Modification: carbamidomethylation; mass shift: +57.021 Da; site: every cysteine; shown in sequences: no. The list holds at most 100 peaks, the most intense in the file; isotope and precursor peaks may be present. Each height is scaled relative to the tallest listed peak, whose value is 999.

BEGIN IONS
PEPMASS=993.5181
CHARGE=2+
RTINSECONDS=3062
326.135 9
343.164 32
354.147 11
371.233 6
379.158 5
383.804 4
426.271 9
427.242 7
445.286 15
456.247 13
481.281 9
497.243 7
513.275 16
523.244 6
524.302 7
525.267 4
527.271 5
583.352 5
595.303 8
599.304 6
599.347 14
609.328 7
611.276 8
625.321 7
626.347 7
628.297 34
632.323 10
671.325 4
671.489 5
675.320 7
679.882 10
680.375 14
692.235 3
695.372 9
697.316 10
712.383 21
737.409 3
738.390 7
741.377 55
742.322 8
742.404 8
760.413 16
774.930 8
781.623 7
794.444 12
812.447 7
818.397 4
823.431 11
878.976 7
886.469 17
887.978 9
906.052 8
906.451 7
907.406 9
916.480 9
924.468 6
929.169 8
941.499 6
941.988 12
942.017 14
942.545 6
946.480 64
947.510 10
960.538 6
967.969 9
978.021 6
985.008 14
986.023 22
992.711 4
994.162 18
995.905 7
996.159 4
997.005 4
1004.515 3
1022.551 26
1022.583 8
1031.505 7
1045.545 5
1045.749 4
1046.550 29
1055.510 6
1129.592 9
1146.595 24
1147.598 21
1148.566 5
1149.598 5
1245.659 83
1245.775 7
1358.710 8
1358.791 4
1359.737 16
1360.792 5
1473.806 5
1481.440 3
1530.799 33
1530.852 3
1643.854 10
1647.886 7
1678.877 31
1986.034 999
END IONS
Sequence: DVQIGDIVTVGECRPLSK
Confidence: confident
PTMs: only the fixed ones
Calculated mass: 1985.0252 Da
Mass error: -1.8 ppm
Intensity explained: 71%
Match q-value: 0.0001
Precursor neutral mass: 1985.022 Da
Order not fixed by the main ion series: D1-V2, G11-E12, C13-K18
Identified fragments:
  326.135 b3-NH3
  343.164 b3
  426.271 y4-H2O
  456.247 b4
  513.275 b5
  583.352 y5-NH3
  611.276 b6-NH3
  628.297 b6
  679.882 y12^2
  741.377 b7
  742.404 y6-H2O
  760.413 y6
  823.431 b8-NH3
  886.469 y16^2
  924.468 b9-NH3
  941.499 b9
  946.480 y8
  985.008 precursor-NH3^2
  1022.551 b10-H2O
  1045.545 y9
  1146.595 y10
  1147.598 y10 M+1
  1245.659 y11
  1530.799 y14
  1643.854 y15
  1986.034 precursor

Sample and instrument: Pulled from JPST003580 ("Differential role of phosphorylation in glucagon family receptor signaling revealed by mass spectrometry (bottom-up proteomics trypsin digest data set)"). Sample from Homo sapiens. Experimental condition: strain: FreeStyle 293-F; material: cells; treatment: vehicle (DMSO); time: 10 min. Proteins were subjected to digestion with trypsin.